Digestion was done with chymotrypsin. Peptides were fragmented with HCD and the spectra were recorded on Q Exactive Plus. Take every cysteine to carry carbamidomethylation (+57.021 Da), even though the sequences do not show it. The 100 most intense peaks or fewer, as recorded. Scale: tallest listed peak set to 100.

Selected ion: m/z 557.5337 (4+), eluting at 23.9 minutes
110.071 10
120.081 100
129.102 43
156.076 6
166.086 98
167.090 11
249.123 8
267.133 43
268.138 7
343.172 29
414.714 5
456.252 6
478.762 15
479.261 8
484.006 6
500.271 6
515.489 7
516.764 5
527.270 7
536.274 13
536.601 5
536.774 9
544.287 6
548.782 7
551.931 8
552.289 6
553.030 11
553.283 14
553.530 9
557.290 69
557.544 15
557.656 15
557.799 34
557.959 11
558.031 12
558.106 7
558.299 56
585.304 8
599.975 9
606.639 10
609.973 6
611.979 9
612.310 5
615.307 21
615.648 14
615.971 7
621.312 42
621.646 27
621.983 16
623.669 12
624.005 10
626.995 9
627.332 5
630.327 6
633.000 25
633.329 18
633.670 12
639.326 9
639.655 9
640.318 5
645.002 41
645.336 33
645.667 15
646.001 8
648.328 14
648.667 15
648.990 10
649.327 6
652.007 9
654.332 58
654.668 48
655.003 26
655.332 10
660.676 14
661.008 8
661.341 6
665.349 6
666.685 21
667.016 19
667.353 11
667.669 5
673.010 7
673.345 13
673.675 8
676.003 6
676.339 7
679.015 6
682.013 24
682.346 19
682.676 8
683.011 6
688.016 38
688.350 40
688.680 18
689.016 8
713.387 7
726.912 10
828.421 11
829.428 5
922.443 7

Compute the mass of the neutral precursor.
2226.106 Da, obtained as 4 × (m/z − 1.00728).

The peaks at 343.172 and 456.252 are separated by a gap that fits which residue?
A gap of 113.080 fits leucine or isoleucine (L/I), residue mass 113.084.

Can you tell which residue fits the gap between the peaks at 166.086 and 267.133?
The residue mass of threonine (T) is 101.048, which matches the gap of 101.047.

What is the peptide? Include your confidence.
{"RADIKEDKDGKSRGM[Oxidation]GTVTF": "near certain"}

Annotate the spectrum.
120.081: immonium F
166.086: y(1)+
167.090: y(1)+ 13C
249.123: y(2)-H2O+
267.133: y(2)+
268.138: y(2)+ 13C
343.172: b(3)+
414.714: b(7)++
456.252: b(4)+
478.762: b(8)++
479.261: b(8)++ 13C
527.270: b(9)-H2O++
536.274: b(9)++
536.774: b(9)++ 13C
553.030: prec-H2O++++
553.283: prec-NH3++++
553.530: prec-NH3++++ 13C
621.312: b(17)+++
621.646: b(17)+++ 13C
621.983: b(17)+++ 13C2
654.332: b(18)+++
654.668: b(18)+++ 13C
655.003: b(18)+++ 13C2
655.332: b(18)+++ 13C3
688.016: b(19)+++
688.350: b(19)+++ 13C
688.680: b(19)+++ 13C2
689.016: b(19)+++ 13C3
713.387: b(6)+
828.421: b(7)+
829.428: b(7)+ 13C

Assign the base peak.
The ion immonium F gives the peak at m/z 120.081; it corresponds to the immonium ion of phenylalanine.

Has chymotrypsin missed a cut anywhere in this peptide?
Missed sites: 0.